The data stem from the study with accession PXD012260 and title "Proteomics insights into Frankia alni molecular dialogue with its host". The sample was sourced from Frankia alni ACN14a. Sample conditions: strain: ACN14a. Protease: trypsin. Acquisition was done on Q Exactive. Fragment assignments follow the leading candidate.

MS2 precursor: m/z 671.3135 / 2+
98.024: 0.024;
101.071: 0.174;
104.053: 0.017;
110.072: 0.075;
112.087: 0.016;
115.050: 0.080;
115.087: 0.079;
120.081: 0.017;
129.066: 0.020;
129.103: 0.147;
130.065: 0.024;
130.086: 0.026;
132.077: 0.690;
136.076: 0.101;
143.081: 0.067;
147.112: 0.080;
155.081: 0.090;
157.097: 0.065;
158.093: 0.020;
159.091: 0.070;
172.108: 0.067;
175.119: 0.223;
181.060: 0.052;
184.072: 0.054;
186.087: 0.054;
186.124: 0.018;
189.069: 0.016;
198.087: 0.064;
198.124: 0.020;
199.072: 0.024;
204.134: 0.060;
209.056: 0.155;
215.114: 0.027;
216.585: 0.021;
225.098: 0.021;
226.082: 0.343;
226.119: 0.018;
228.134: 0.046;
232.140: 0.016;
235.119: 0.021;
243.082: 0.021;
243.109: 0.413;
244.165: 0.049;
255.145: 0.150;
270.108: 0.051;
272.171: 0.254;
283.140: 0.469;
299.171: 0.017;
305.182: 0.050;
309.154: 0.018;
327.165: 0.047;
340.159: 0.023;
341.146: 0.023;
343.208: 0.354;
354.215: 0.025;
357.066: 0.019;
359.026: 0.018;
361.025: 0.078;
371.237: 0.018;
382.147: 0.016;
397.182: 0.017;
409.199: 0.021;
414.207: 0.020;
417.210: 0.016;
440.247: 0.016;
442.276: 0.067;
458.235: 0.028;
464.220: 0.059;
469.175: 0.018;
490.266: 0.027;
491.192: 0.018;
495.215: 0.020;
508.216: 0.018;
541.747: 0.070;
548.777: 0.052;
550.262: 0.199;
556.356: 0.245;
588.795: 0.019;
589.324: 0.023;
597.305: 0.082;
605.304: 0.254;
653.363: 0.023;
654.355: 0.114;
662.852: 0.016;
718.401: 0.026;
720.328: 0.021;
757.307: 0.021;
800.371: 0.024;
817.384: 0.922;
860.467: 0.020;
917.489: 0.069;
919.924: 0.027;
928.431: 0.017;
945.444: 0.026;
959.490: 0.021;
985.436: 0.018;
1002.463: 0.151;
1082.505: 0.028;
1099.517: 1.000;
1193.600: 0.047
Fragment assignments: [(1099.517, "y10"), (817.384, "y7"), (283.140, "internal QPG"), (243.109, "b2"), (343.208, "y3"), (226.082, "b2-NH3"), (272.171, "y2"), (605.304, "y5"), (175.119, "y1"), (550.262, "y10²⁺"), (101.071, "imm Q"), (1002.463, "y9"), (255.145, "y2-NH3"), (155.081, "internal PG"), (541.747, "y10-NH3²⁺"), (464.220, "y8-H2O²⁺"), (186.087, "internal GQ"), (458.235, "y4"), (215.114, "a2"), (945.444, "y8"), (341.146, "internal QPD"), (340.159, "b3"), (720.328, "y6"), (225.098, "b2-H2O"), (409.199, "y7²⁺"), (198.124, "internal QP-CO"), (158.093, "y1-NH3"), (508.216, "b5-NH3"), (226.119, "internal QP"), (985.436, "y9-NH3"), (397.182, "b4"), (120.081, "imm F"), (112.087, "imm R-NH3")]
Best candidate: NQPGQPDFDAPR
Probability: 99%
Elemental formula: C57H84N18O20; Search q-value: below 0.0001; Precursor neutral mass: 1340.612 Da; Order not fixed by the main ion series: N1-Q2